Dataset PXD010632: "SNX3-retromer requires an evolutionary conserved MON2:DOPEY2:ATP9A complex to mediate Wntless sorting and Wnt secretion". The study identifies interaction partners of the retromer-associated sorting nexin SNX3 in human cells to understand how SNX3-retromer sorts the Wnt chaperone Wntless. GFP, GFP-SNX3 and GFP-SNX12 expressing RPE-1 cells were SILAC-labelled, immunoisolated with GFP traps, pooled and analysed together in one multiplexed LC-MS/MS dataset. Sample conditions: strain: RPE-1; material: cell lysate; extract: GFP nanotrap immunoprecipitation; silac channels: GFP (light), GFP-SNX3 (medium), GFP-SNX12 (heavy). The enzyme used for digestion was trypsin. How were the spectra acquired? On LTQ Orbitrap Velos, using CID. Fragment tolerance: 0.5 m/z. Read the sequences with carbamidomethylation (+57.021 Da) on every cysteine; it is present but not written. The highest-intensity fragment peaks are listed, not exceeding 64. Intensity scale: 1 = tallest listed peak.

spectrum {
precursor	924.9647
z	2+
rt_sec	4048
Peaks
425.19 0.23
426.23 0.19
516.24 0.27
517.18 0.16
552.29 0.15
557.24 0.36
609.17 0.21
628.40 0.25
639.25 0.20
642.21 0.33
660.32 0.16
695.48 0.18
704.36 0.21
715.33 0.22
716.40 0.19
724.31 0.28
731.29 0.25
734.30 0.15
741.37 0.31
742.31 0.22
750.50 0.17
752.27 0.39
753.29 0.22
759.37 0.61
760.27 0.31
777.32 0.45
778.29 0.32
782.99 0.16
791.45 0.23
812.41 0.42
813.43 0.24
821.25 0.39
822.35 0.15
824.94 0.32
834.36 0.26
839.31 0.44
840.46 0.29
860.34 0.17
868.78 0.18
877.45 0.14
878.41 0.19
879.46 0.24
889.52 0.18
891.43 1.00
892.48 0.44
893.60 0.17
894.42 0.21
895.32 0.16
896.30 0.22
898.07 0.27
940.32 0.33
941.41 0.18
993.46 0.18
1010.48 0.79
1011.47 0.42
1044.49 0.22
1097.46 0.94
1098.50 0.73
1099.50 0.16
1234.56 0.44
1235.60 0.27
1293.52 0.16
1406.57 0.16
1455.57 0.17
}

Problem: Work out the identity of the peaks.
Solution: b4-H2O+ at 425.19, y5+ at 557.24, y6+ at 628.40, y7+ at 715.33, a7+ at 724.31, b7-H2O+ at 734.30, b7+ at 752.27, b7+ iso1 at 753.29, y8+ at 812.41, y8+ iso1 at 813.43, b8-H2O+ at 821.25, b8-H2O+ iso1 at 822.35, y16++ at 824.94, b8+ at 839.31, b8+ iso1 at 840.46, b9+ at 940.32, b9+ iso1 at 941.41, y10-NH3+ at 993.46, y10+ at 1010.48, y10+ iso1 at 1011.47, y11+ at 1097.46, y11+ iso1 at 1098.50, y12+ at 1234.56, y12+ iso1 at 1235.60, y14+ at 1406.57, b14+ at 1455.57

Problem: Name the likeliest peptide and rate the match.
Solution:
1) LSLEGDHSTPPSAYGSVK[Label:2H(4)] [90%]

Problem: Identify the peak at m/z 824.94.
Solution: m/z 824.94 represents y16++, namely the last 16 residues (LEGDHSTPPSAYGSVK), charge 2+.